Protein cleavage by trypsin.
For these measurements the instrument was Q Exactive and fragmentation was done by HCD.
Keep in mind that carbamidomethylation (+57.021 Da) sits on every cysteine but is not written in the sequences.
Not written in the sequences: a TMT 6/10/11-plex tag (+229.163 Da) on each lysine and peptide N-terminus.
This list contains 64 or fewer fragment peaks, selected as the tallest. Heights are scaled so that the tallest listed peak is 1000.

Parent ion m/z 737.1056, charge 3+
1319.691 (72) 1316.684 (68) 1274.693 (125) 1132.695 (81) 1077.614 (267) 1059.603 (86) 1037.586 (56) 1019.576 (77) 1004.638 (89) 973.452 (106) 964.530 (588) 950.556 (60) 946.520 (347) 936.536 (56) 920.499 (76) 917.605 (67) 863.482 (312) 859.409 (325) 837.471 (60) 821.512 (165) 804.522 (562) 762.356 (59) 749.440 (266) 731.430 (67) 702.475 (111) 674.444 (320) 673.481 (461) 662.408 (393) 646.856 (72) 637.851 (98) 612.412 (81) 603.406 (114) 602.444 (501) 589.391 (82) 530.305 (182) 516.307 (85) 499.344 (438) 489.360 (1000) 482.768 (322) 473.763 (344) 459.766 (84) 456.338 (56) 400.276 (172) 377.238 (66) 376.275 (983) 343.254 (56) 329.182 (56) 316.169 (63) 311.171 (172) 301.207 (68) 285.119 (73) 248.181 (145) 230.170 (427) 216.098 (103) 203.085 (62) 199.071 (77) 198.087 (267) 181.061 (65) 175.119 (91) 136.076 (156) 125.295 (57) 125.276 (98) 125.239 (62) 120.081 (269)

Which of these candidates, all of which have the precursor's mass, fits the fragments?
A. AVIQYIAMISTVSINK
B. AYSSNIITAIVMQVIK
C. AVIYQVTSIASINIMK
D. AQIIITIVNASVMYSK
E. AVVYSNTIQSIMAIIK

Final answer: E, AVVYSNTIQSIMAIIK. Matched b and y ions by option: 4 for A, 3 for B, 3 for C, 2 for D and 16 for E.

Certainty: 0.99
What each peak is:
- 489.360: y2
- 376.275: y1
- 964.530: b7
- 804.522: y5
- 602.444: y3
- 673.481: y4
- 499.344: b3
- 230.170: intact tag
- 662.408: b4
- 946.520: b7-H2O
- 863.482: b6
- 1077.614: b8
- 198.087: internal NT-H2O
- 749.440: b5
- 311.171: internal NTI-H2O
- 400.276: b2
- 136.076: imm. Y
- 1274.693: b10-H2O
- 216.098: internal NT
- 1004.638: y7
- 1059.603: b8-H2O
- 1132.695: y8
- 301.207: b1
- 917.605: y6
- 731.430: parent-NH3+++
- 316.169: internal IMA
- 203.085: internal MA
- 329.182: internal NTI
- 936.536: a7